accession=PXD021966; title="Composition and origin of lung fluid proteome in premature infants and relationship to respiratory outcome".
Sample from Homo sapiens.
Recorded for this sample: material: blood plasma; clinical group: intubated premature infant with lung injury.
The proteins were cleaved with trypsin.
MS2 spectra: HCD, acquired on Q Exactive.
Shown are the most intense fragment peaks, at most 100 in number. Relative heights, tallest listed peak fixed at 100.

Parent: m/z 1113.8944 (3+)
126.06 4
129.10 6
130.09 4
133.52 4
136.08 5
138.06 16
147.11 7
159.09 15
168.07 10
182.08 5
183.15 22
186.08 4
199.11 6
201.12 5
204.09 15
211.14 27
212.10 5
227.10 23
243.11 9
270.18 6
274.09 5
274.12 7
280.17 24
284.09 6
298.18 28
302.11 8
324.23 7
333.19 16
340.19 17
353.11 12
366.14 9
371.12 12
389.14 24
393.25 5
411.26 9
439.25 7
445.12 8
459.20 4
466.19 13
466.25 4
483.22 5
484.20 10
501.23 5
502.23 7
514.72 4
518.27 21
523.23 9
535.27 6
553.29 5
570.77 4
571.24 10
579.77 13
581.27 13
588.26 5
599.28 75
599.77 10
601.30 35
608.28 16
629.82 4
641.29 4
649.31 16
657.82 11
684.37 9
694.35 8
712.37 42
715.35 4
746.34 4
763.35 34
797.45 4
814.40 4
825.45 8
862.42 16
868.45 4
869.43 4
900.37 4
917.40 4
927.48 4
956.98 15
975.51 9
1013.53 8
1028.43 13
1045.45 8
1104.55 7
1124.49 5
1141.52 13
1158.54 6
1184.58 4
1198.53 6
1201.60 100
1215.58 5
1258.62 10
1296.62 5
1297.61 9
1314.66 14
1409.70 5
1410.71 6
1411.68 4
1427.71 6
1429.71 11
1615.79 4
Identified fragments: 147.11 y1 +K, 333.19 y2 +W, 518.27 y4 +GQ, 649.31 y5 +M, 763.35 y6 +N, 862.42 y7 +V, 975.51 y8 +L, 1104.55 y9 +E, 1201.60 y10 +P, 601.30 y10²⁺, 1429.71 y12 +DI, 1615.79 y13 +W, 956.98 y16²⁺ +PLS, 1013.53 y17²⁺ +L, 501.23 b4, 588.26 b5 +S, 917.40 b8 +SQN, 1045.45 b9 +Q, 1158.54 b10 +L, 1427.71 b13 +GVL, 129.10 y1-H2O, 130.09 y1-NH3, 746.34 y6-NH3, 1184.58 y10-NH3, 284.09 b2-NH3, 371.12 b3-NH3, 483.22 b4-H2O, 484.20 b4-NH3, 571.24 b5-NH3, 900.37 b8-NH3, 1028.43 b9-NH3, 1141.52 b10-NH3, 1198.53 b11-NH3, 1296.62 b12-H2O, 1297.61 b12-NH3, 1409.70 b13-H2O, 183.15 int LP-CO, 199.11 int PE-CO, 201.12 int SL, 211.14 int LP, 227.10 int PE, 243.11 int QN, 270.18 int LGV, 274.12 int SW, 280.17 int PLS-H2O, 298.18 int PLS, 302.11 int WD, 324.23 int LPL, 340.19 int IPE, 389.14 int SWD, 411.26 int LPLS, 439.25 int PELV, 502.23 int LSWD, 599.28 int PLSWD, 712.37 int PLSWDI, 159.09 W immonium, 1410.71 b13-H2O 13C
Match: QD(+57.02)SLSSQNQLGVLPLSWDIPELVNMGQWK
Confidence: tentative, 60%
Could also be: something else (tentative, 40%)